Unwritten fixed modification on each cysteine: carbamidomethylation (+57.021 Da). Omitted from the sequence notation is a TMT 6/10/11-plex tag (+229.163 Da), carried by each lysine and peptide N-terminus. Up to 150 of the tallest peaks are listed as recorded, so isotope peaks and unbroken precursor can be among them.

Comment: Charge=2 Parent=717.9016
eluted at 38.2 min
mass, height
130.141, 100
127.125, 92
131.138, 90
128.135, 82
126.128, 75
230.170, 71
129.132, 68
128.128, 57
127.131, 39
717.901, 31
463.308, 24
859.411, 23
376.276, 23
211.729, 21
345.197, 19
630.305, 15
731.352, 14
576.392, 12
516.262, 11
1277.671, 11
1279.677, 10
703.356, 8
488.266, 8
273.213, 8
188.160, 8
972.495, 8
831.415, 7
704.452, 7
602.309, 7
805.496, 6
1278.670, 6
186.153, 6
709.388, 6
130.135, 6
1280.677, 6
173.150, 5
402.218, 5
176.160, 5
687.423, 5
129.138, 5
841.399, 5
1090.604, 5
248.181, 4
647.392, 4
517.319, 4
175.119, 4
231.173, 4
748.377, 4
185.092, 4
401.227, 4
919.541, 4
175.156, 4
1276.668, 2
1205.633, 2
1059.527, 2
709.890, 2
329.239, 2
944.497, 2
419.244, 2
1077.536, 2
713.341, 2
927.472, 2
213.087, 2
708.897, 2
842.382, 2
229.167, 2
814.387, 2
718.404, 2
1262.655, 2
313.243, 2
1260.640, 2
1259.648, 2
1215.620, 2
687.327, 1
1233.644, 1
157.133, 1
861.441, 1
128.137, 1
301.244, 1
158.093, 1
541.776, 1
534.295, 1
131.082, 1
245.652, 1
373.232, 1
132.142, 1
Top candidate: DGNNTQLSK
Estimated confidence: 0.99
Elemental formula: C54[13C]8H105N15[15N]2O21; Monoisotopic mass: 1433.7880 Da; Error: +0.4 ppm; Matched intensity: 86%; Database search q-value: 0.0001; Protein match: Protein S100-A11 (S100a11, P50543); Species: Mus musculus; Order not fixed by the main ion series: none
Peak labels:
126.13 reporter ion
127.13 reporter ion
127.13 reporter ion
128.13 reporter ion
128.14 reporter ion
128.14 reporter ion
129.13 reporter ion
129.14 reporter ion
130.14 reporter ion
130.14 reporter ion
131.14 reporter ion
132.14 reporter ion M+1
230.17 tag ion
231.17 tag ion M+1
345.20 b1
376.28 y1
402.22 b2
463.31 y2
488.27 a3
516.26 b3
576.39 y3
602.31 a4
630.31 b4
687.42 y4-NH3
703.36 a5
704.45 y4
708.90 prec-H2O++
709.39 prec-NH3++
709.89 prec-NH3++ M+1
713.34 b5-H2O
717.90 prec++
718.40 prec++ M+1
731.35 b5
805.50 y5
831.42 a6
841.40 b6-H2O
842.38 b6-NH3
859.41 b6
919.54 y6
944.50 a7
972.50 b7
1059.53 b8
1090.60 y8

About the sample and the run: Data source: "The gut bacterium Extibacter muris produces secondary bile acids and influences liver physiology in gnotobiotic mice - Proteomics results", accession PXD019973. The origin of the sample is Mus musculus. Sample conditions: material: liver. Enzymatic digestion was performed using trypsin. For these measurements the instrument was Q Exactive HF.